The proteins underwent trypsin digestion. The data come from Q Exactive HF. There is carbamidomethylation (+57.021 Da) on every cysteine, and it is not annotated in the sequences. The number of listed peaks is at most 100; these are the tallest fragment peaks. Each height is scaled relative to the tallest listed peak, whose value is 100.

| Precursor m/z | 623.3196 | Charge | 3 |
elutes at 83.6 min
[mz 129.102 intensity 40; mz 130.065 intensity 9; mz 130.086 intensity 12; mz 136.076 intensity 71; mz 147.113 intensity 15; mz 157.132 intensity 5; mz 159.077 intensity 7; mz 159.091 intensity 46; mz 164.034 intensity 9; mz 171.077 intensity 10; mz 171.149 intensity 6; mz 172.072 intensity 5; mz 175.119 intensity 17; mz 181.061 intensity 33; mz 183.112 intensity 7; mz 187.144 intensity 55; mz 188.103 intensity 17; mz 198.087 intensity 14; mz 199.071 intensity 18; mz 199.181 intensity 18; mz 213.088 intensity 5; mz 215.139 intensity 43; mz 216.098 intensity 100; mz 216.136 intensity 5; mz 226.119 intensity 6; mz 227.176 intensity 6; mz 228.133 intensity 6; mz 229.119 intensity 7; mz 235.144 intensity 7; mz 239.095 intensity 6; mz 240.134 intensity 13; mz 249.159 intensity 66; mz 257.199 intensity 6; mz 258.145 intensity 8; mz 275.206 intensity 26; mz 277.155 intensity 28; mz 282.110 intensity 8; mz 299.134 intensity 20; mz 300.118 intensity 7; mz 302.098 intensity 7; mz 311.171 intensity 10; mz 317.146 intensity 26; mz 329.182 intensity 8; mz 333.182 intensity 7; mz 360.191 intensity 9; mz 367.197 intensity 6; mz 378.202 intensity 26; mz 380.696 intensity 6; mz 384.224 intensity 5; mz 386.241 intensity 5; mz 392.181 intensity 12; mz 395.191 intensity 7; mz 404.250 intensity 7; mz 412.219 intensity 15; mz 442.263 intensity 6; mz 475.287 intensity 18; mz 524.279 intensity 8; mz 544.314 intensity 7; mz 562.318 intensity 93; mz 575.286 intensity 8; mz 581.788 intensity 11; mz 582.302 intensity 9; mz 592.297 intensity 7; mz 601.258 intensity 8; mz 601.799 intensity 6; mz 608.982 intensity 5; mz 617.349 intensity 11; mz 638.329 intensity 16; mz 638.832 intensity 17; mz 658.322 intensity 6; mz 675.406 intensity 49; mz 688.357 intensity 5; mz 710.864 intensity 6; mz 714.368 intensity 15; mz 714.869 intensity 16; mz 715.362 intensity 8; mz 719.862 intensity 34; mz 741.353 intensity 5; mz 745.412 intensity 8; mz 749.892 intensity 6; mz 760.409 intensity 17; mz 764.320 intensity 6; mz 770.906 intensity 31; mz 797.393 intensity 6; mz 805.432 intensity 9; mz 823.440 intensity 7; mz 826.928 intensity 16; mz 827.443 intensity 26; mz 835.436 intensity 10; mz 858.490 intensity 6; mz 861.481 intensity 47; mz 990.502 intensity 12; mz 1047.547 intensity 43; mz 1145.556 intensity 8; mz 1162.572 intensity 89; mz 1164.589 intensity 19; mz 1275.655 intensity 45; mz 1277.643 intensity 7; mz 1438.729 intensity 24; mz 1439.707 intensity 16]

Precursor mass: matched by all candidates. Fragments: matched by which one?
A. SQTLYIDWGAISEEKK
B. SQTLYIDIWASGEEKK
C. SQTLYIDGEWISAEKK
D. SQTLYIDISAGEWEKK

C, peptide SQTLYIDGEWISAEKK.

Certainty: 99%
Fragment annotation: 147.113 = y_1, 275.206 = y_2, 404.250 = y_3, 475.287 = y_4, 562.318 = y_5, 675.406 = y_6, 861.481 = y_7, 1047.547 = y_9, 524.279 = y_9++, 1162.572 = y_10, 581.788 = y_10++, 1275.655 = y_11, 638.329 = y_11++, 1438.729 = y_12, 719.862 = y_12++, 826.928 = y_14++, 216.098 = b_2, 317.146 = b_3, 129.102 = y_1-H2O, 130.086 = y_1-NH3, 257.199 = y_2-H2O, 386.241 = y_3-H2O, 544.314 = y_5-H2O, 1145.556 = y_10-NH3, 710.864 = y_12-H2O++, 198.087 = b_2-H2O, 199.071 = b_2-NH3, 299.134 = b_3-H2O, 300.118 = b_3-NH3, 412.219 = b_4-H2O, 575.286 = b_5-H2O, 188.103 = a_2, 159.077 = internal SA, 187.144 = internal TL-CO, 215.139 = internal TL, 229.119 = internal ID, 240.134 = internal EK-H2O, 249.159 = internal LY-CO, 258.145 = internal EK, 277.155 = internal LY, 302.098 = internal DGE, 311.171 = internal AEK-H2O, 329.182 = internal AEK, 360.191 = internal TLY-H2O, 378.202 = internal TLY, 392.181 = internal YID, 136.076 = immonium Y, 159.091 = immonium W, 638.832 = y_11++ isotope